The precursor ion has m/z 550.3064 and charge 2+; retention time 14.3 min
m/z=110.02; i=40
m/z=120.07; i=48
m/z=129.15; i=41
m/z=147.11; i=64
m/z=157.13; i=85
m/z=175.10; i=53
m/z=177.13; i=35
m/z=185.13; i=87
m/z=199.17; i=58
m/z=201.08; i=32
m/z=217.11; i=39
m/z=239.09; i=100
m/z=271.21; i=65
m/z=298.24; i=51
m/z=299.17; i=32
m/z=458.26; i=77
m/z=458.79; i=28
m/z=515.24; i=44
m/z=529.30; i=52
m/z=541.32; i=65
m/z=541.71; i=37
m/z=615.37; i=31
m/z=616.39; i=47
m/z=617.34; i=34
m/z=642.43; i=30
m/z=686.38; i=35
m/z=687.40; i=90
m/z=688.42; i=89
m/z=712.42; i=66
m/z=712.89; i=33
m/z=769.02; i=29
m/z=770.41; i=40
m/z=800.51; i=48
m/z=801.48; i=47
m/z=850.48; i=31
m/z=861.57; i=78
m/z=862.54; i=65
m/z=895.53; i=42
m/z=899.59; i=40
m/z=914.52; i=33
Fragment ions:
- b2, 185.13
- a2 or y1-H2O, 157.13
- y7²⁺, 458.26
- y4²⁺, 271.21
- y1, 175.10
Ranking:
  ALQMDIRPR, probability 0.99
Modified residues: none | Precursor mass error: +1.3 ppm | Matched intensity: 18% | Cleavages seen: 3 of 8 | Order taken from the database: A1-L2, Q3-D5, I6-P8

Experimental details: Species sampled: Nitrosopumilus maritimus SCM1. Conditions of this sample: strain: SCM1; material: whole cells; medium: trace metal clean medium with 1 mM ammonia. Protease used: trypsin. For these measurements the instrument was Orbitrap Fusion. MS2 resolution: low (0.5 m/z tolerance).